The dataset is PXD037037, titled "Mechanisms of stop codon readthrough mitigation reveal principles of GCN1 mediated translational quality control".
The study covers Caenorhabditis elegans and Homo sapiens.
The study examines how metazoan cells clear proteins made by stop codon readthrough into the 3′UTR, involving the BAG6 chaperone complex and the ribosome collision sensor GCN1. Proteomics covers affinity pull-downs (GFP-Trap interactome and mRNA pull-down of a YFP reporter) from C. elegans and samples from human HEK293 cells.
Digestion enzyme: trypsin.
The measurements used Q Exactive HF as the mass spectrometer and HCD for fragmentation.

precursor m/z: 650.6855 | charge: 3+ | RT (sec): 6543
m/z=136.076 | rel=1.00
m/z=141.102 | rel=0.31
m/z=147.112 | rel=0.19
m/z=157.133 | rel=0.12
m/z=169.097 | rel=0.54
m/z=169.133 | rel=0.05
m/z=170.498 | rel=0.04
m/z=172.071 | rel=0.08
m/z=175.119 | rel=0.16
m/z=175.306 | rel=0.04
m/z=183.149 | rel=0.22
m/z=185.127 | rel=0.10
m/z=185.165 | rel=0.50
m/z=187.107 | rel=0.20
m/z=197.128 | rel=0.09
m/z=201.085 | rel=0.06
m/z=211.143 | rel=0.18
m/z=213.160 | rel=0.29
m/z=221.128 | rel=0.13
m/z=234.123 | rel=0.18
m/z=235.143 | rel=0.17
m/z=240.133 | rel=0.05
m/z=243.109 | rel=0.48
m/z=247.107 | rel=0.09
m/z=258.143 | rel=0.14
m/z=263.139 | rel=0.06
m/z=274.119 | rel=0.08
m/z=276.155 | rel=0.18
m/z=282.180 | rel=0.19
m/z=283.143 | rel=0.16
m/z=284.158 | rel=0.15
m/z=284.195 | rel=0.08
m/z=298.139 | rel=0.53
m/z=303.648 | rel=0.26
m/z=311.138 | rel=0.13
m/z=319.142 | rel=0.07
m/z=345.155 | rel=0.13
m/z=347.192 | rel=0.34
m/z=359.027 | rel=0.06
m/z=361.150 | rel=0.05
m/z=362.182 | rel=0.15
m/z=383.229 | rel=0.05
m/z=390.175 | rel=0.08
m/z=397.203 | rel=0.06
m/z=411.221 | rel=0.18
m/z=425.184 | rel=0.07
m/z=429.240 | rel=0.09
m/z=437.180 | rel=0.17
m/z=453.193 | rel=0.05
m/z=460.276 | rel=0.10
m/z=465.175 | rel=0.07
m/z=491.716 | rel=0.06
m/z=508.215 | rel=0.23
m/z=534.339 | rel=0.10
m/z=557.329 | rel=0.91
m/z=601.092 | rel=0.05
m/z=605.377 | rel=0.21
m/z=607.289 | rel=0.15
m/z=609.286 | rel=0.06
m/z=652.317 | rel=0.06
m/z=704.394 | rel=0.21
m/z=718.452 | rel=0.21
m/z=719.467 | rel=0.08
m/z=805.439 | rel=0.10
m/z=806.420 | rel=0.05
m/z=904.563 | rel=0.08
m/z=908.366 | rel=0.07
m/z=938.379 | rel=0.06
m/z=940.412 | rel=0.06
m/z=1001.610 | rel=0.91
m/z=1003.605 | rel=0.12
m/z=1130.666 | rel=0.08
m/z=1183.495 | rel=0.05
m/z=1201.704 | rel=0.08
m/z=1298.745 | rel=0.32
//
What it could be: {"AGNFYVPAEPK(+58.01)LAFVIR": "75%", "other": "25%"}
Neutral mass: 1949.035 Da
Fragment matches:
- 136.076: immonium Y
- 175.119: y1
- 243.109: b3
- 298.139: int PAE
- 319.142: int GNF
- 362.182: a4
- 390.175: b4
- 425.184: int NFY
- 534.339: y4
- 557.329: y9-NH3^2
- 605.377: y5
- 652.317: b6
- 718.452: y6
- 904.563: y7
- 1001.610: y8
- 1130.666: y9
- 1201.704: y10
- 1298.745: y11